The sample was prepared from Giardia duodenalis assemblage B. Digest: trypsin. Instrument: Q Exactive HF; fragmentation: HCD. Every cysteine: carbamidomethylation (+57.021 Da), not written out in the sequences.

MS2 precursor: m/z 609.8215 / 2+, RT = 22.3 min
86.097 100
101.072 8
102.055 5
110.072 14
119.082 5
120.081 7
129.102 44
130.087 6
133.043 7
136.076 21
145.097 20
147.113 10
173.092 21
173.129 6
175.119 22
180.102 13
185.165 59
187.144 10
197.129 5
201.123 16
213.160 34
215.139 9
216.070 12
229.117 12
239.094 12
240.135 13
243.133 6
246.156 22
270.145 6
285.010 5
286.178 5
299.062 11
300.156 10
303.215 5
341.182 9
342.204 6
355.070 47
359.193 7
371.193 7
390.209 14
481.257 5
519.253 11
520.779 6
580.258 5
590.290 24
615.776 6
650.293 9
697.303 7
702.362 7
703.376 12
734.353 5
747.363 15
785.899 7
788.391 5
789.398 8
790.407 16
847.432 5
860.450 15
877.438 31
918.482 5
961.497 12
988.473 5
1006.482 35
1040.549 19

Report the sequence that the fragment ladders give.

Since the precursor at m/z 609.8215 has charge 2+, its neutral mass is 1217.628 Da.

Take water plus a proton (19.018) as the start and read the y series from the C-terminus:
y1 175.119: +156.101 = R
y2 246.156: +71.037 = A
y4 390.209: +144.053 = a mass that would fit G + S
y5 519.253: +129.044 = E
y6 590.290: +71.037 = A
y7 703.376: +113.086 = L/I
y8 790.407: +87.031 = S
y9 877.438: +87.031 = S
y10 1006.482: +129.044 = E
Final y -> MH+: 212.15 = a mass that would fit L/I + V

The b series is read from the N-terminus and starts from a proton (1.007):
b2 213.160: +212.153 = a mass that would fit L/I + V
b3 342.204: +129.044 = E

That gives <212.153>ESSLAE<144.053>AR; these steps do not settle the rest. I and L are not distinguished.

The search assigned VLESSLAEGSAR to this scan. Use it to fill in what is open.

VL accounts for the 212.153 gap (calc. 212.152).
GS accounts for the 144.053 gap (calc. 144.053).
The whole peptide comes to 1217.625 Da, against 1217.628 measured.

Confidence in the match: 99%
Fragment assignments: 86.097 L/I immonium, 102.055 E immonium, 173.129 int SL-CO, 175.119 y1, 185.165 a2, 201.123 int SL, 213.160 b2, 215.139 int LE-CO, 243.133 int LE, 246.156 y2, 342.204 b3, 359.193 int SSLA, 371.193 int LAEG, 390.209 y4, 519.253 y5, 590.290 y6, 703.376 y7, 790.407 y8, 877.438 y9, 988.473 y10-H2O, 1006.482 y10